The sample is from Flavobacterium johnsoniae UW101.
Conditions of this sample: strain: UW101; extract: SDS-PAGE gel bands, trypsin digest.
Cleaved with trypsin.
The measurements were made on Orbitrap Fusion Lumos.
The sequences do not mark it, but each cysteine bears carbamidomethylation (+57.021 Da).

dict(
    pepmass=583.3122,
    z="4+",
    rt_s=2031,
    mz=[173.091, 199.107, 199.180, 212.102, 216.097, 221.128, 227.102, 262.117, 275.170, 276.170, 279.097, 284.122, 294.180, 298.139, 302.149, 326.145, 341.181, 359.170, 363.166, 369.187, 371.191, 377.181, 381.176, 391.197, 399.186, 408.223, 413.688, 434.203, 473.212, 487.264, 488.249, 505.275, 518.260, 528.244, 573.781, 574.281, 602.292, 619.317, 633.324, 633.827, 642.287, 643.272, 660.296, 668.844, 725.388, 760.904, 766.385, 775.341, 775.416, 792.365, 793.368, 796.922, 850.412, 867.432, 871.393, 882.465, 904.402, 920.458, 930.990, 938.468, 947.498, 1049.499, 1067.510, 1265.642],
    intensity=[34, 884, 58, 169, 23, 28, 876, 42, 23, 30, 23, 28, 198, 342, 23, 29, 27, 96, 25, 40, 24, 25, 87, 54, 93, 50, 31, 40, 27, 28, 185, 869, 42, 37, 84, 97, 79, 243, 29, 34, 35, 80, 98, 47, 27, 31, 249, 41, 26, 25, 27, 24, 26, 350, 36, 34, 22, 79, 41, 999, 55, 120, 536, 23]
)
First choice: IINEPTAAALAYGLDKKGNDQK
ID confidence: good, 90%
Runners-up: nothing close
Modifications: none
Precursor mass error: -3.5 ppm
Explained intensity: 4%
Backbone bonds with an ion: 7 of 21
Organism: Flavobacterium johnsoniae
Ions assigned:
199.180  a2
275.170  y2
633.324  y11^2+
633.827  y11^2+ iso1
668.844  y12^2+
725.388  y13^2+
760.904  y14^2+
882.465  y17^2+
930.990  y18^2+
1265.642  y11